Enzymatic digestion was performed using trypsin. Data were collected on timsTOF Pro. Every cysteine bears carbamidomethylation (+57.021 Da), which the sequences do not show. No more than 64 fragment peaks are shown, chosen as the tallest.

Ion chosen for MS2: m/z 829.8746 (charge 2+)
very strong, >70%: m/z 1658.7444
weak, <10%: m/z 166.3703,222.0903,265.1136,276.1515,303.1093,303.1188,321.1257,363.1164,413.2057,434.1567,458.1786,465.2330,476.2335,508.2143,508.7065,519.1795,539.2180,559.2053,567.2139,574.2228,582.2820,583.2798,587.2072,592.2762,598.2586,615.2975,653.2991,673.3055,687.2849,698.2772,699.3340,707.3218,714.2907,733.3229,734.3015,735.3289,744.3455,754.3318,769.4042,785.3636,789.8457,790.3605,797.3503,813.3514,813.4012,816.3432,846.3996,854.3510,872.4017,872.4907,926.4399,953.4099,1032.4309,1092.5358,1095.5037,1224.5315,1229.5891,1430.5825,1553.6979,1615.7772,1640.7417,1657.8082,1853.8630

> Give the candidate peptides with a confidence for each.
{"DEQGHFVLPCAEEK": "99%"}

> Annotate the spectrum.
y2 276.1515 | y4 476.2335 | y6 733.3229 | y7 846.3996 | y9 1092.5358 | y10 1229.5891 | y10^2+ 615.2975 | b5 567.2139 | b6 714.2907 | b7 813.3514 | b8 926.4399 | y12-NH3^2+ 699.3340 | a5 539.2180 | prec 1658.7444

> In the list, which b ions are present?
b5, b6, b7 and b8.

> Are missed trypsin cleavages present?
None were missed.

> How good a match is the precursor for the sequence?
A theoretical m/z of 829.8776 puts the error at -3.6 ppm.